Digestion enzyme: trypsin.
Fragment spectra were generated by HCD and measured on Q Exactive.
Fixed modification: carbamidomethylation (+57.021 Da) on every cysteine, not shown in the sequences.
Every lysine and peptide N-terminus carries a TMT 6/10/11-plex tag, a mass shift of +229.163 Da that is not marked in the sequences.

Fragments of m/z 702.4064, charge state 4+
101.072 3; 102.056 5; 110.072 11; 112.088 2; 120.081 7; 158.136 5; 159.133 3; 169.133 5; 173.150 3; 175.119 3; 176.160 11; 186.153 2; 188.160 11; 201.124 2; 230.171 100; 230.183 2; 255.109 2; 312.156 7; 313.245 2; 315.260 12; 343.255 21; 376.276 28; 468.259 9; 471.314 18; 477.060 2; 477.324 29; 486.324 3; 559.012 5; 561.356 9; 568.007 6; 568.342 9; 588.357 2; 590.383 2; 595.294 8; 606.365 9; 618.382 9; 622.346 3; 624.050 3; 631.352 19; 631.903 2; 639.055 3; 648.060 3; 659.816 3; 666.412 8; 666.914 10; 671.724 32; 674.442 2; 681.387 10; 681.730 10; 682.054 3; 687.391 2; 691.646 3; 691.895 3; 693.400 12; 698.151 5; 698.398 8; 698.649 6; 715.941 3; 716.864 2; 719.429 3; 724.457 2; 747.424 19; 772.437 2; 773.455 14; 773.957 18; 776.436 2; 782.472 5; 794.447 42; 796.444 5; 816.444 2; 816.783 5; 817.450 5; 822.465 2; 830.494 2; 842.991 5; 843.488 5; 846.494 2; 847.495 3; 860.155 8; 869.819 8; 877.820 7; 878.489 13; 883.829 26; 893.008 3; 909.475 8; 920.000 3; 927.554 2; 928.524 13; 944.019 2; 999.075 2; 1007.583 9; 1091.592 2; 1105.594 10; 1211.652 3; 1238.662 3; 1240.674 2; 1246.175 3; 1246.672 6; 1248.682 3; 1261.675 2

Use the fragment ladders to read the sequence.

Neutral mass 2805.596 Da (precursor m/z 702.4064, 4+).

y series, C-terminal residue first, counted from water plus a proton (19.018):
y1 376.276: +357.258 = K(+229.16)
y2 477.324: +101.048 = T
y3 606.365: +129.041 = E
y4 693.400: +87.035 = S
y5 794.447: +101.047 = T
y6 909.475: +115.028 = D
y8 1105.594: +196.119 = a gap, perhaps P + V
From the last y ion to the whole peptide (MH+): 1701.01 = a gap, left open

b ladder, starting at 1.007 for a proton, read from the N-terminus:
b1 343.255: +342.248 = L/I with the terminal +229.16
b2 471.314: +128.059 = Q
b3 618.382: +147.068 = F
b4 747.424: +129.042 = E
b5 846.494: +99.070 = V

Joining the ladders at b 846.494 and y 1105.594: 855.52 = a gap, left open

Putting the steps together: LQFEV{855.52}{196.119}DTSETK. This is not a full sequence. Mass does not tell L from I, so L stands for either.

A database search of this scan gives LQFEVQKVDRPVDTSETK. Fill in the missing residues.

QK[TMT6plex]VDR weighs 855.513, for the gap of 855.52.
PV weighs 196.121, for the gap of 196.119.
The whole peptide comes to 2805.584 Da, against 2805.596 measured.

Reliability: high
Marked peaks:
376.276 y1
477.324 y2
606.365 y3
693.400 y4
794.447 y5
909.475 y6
1105.594 y8
631.352 y9^2
687.391 y14^3
343.255 b1
471.314 b2
618.382 b3
747.424 b4
846.494 b5
666.412 b7^2
715.941 b8^2
773.455 b9^2
568.007 b10^3
671.724 b13^3
588.357 y3-H2O
776.436 y5-H2O
622.346 y9-H2O^2
842.991 b10-NH3^2
315.260 a1
590.383 a3
719.429 a4
698.151 precursor-NH3^4
312.156 int(PVD)
468.259 int(VDRP)
486.324 int(QK)
101.072 Imm-Q
102.056 Imm-E
112.088 Imm-R-NH3
120.081 Imm-F
230.171 tag ion
568.342 b10^3 isotope
666.914 b7^2 isotope
698.398 precursor-NH3^4 isotope
698.649 precursor-NH3^4 2nd isotope
773.957 b9^2 isotope
843.488 b10-NH3^2 isotope